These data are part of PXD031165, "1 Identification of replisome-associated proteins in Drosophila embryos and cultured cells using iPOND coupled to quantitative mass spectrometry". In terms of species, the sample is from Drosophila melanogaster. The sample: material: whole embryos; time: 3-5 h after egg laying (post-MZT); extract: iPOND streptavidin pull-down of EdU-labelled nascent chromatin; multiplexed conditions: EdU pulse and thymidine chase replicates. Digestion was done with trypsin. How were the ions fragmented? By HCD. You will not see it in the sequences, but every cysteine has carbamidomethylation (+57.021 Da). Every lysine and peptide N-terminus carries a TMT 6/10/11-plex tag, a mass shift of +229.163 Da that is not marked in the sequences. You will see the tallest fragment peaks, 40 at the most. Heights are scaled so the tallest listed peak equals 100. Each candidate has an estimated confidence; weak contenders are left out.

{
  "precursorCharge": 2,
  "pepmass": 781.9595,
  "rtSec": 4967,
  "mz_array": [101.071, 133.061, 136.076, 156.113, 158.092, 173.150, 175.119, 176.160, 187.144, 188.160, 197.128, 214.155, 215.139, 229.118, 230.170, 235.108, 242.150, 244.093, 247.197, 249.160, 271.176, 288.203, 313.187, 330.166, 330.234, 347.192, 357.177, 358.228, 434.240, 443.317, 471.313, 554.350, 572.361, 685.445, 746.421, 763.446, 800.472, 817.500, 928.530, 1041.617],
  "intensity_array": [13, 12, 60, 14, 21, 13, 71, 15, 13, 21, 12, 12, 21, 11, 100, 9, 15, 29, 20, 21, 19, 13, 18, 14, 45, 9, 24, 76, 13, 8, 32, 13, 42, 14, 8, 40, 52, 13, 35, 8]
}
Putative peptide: QLTLDQLAYIR
Assignment confidence: 0.99
Modifications: only the fixed ones
Molecular formula: C68[13C]4H120N17[15N]O20
Calculated monoisotopic mass: 1561.9031 Da
Cleavages seen: 9 of 10
Neutral mass: 1561.904 Da
Order not fixed by the main ion series: A8-Y9
Fragment assignments: 101.071 Imm-Q | 136.076 Imm-Y | 158.092 y1-NH3 | 175.119 y1 | 187.144 internal LT-CO | 197.128 internal LT-H2O | 214.155 internal QL-CO | 215.139 internal LT | 229.118 internal LD | 230.170 whole tag | 235.108 internal AY | 242.150 internal QL | 244.093 internal DQ | 271.176 y2-NH3 | 288.203 y2 | 313.187 internal QLA | 330.166 internal TLD | 330.234 a1 | 357.177 internal LDQ | 358.228 b1 | 434.240 y3-NH3 | 443.317 a2 | 471.313 b2 | 554.350 b3-H2O | 572.361 b3 | 685.445 b4 | 746.421 y6-NH3 | 763.446 y6 | 800.472 b5 | 928.530 b6 | 1041.617 b7